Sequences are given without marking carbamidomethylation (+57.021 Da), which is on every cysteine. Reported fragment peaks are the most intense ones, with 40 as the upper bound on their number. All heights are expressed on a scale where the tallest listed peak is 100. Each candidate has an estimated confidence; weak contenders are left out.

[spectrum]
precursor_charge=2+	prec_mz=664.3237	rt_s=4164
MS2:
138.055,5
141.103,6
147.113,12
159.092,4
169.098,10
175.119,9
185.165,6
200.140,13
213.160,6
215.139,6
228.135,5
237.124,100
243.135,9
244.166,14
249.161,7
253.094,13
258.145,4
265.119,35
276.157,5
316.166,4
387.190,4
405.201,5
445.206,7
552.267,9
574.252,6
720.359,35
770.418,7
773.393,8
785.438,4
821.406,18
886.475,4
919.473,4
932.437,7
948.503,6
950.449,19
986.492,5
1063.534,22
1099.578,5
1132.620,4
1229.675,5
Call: TYIETPAFEEK 99%
Elemental formula: C61H90N12O21
Calculated mass: 1326.6343 Da
Precursor error: -1.1 ppm
Intensity explained: 71%
Cleavages seen: 8 of 10
Stretches of unproven order: T1-Y2, P6-A7
Fragment matches: a2 237.124; y6 720.359; b2 265.119; y9 1063.534; y8 950.449; y7 821.406; y1 147.113; internal PA 169.098; internal IE 243.135; y4 552.267; y8-H2O 932.437; internal PAFE 445.206; internal PA-CO 141.103; internal PAFEE 574.252; internal IE-CO 215.139; y3 405.201; y2 276.157; y3-H2O 387.190; y2-H2O 258.145; internal PAF 316.166

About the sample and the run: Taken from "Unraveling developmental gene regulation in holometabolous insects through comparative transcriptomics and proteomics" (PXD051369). The specimen is from Bombyx mori. Experimental condition: material: whole animal; time: pupa, day 3 post-pupation; stage: pupa. Digestion: trypsin. Data were collected with HCD fragmentation on Orbitrap Exploris 480.